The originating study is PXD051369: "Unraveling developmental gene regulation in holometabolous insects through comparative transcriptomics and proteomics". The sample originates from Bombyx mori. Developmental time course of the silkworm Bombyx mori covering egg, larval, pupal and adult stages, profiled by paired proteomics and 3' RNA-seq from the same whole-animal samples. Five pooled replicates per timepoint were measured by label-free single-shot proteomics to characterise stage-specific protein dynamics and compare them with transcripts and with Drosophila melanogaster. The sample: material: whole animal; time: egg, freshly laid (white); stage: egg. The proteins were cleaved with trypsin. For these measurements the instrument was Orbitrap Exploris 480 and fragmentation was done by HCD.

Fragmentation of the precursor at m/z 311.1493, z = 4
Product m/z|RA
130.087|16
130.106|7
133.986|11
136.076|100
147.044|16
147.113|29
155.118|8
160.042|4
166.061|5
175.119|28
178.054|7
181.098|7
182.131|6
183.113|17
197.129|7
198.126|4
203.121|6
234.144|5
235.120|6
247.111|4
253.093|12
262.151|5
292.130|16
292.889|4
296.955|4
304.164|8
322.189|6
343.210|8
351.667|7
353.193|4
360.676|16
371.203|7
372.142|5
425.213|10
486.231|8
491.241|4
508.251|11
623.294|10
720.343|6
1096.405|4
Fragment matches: imm Y 136.076; y1 147.113; y6++ 360.676; b2 292.130; y1-NH3 130.087; internal HD 253.093; y5 623.294; y4 486.231; y6-H2O++ 351.667; y3 371.203; y6 720.343; internal PH 235.120; y2 234.144; y3-H2O 353.193
Leading candidate: YQVMPHDHSK (confidence 99%)
Modified residues: none; Calculated mass: 1240.5659 Da; Precursor mass error: +1.8 ppm; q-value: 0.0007; Source protein: Multifunctional fusion protein (101741966, A0A8R1WLM8); Protein positions: 80-89; Protein's organism: Bombyx mori; Precursor neutral mass: 1240.568 Da